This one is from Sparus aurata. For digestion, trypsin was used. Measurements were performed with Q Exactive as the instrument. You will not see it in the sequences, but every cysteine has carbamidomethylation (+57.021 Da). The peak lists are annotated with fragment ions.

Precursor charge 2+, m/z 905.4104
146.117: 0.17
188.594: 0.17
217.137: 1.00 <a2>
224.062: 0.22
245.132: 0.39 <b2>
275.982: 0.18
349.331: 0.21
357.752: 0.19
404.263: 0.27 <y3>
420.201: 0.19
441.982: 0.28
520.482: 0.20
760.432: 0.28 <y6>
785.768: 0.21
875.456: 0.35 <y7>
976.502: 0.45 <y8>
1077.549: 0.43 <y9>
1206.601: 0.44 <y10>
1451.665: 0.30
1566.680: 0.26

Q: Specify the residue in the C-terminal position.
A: Residue: lysine (K).

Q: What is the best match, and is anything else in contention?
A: MLDDEETTDNELRTK (almost certain)

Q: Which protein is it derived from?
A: Programmed cell death 6-interacting protein (pdcd6ip, A0A671U1Q6), residues 456 to 470.

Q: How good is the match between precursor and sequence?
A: Referenced to the computed m/z of 905.4122, the error is -2.0 ppm.

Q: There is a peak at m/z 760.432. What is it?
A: For m/z 760.432, the assignment is y6: the last 6 residues (NELRTK), charge 1+.

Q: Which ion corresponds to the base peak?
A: m/z 217.137 is labelled a2, which refers to the first 2 residues (ML), charge 1+, minus CO.